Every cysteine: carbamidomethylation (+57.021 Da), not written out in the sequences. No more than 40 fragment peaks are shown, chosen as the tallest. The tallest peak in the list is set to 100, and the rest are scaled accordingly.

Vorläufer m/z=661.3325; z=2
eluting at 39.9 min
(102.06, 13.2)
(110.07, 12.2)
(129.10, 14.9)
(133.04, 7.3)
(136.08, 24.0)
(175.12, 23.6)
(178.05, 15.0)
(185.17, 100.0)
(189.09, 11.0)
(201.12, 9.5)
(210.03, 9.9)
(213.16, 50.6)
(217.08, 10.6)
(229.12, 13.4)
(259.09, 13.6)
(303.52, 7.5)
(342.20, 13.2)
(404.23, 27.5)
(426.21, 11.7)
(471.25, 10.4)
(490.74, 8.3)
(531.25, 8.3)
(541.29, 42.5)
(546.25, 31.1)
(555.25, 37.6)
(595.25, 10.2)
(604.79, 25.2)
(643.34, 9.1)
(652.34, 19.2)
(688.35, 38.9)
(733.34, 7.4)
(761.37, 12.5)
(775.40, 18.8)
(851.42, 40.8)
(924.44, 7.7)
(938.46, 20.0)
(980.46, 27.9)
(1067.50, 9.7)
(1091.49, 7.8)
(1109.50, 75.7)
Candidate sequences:
1. LVEEYFHSAAR: almost certain
Modified residues: none
Formula: C60H88N16O18
Mass error: +3.2 ppm
Matched intensity: 77%
Order taken from the database: S8-A10
Annotated peaks:
(102.06, 13.2) (imm. E)
(110.07, 12.2) (imm. H)
(129.10, 14.9) (unknown)
(133.04, 7.3) (unknown)
(136.08, 24.0) (imm. Y)
(175.12, 23.6) (y1)
(178.05, 15.0) (unknown)
(185.17, 100.0) (a2)
(189.09, 11.0) (unknown)
(201.12, 9.5) (internal VE-CO)
(210.03, 9.9) (unknown)
(213.16, 50.6) (b2)
(217.08, 10.6) (unknown)
(229.12, 13.4) (internal VE)
(259.09, 13.6) (internal EE)
(303.52, 7.5) (unknown)
(342.20, 13.2) (b3)
(404.23, 27.5) (y4)
(426.21, 11.7) (y7++)
(471.25, 10.4) (b4)
(490.74, 8.3) (y8++)
(531.25, 8.3) (unknown)
(541.29, 42.5) (y5)
(546.25, 31.1) (y9-H2O++)
(555.25, 37.6) (y9++)
(595.25, 10.2) (unknown)
(604.79, 25.2) (y10++)
(643.34, 9.1) (unknown)
(652.34, 19.2) (unknown)
(688.35, 38.9) (y6)
(733.34, 7.4) (unknown)
(761.37, 12.5) (unknown)
(775.40, 18.8) (unknown)
(851.42, 40.8) (y7)
(924.44, 7.7) (unknown)
(938.46, 20.0) (unknown)
(980.46, 27.9) (y8)
(1067.50, 9.7) (unknown)
(1091.49, 7.8) (y9-H2O)
(1109.50, 75.7) (y9)

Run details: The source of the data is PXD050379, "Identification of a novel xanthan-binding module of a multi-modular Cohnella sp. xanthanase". Taxonomy: Cohnella sp. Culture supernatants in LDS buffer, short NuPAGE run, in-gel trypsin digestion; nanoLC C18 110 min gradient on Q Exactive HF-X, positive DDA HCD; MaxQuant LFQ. Conditions of this sample: strain: 56 VKM B-36720; genome: JAZDQE000000000; material: culture supernatant (secretome); extract: in-gel tryptic digest. Cleaved with trypsin. Fragmentation type: HCD.